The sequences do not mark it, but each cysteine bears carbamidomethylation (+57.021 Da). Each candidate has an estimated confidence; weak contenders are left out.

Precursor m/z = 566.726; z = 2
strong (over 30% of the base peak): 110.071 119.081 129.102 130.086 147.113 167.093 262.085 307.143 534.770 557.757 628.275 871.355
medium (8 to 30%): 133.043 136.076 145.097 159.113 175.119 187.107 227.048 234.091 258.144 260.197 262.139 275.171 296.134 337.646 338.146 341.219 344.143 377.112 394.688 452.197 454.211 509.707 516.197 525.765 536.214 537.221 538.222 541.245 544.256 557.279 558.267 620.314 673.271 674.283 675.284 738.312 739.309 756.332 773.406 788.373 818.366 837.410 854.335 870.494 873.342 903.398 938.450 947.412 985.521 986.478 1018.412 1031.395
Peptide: TCDQSSFCK (prob. 99%)
Mods: only the fixed ones
Intensity explained: 39%
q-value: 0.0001
Observed mass: 1131.437 Da
Order not shown by the fragments: none
Peak identities: {"y(7)": 871.355, "y(1)": 147.113, "y(1)-H2O": 129.102, "y(5)": 628.275, "y(1)-NH3": 130.086, "b(2)": 262.085, "y(2)": 307.143, "y(6)": 756.332, "y(6)-NH3": 739.309, "y(4)": 541.245, "a(2)": 234.091, "y(8)": 1031.395, "y(3)": 454.211, "imm(C(cam))": 133.043, "y(8)++": 516.197, "b(3)": 377.112, "y(7)-NH3": 854.335}

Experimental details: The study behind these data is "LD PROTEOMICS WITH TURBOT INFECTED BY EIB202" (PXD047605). The sample was prepared from Scophthalmus maximus. The proteins were cleaved with trypsin. Which instrument and fragmentation? Q Exactive HF and HCD.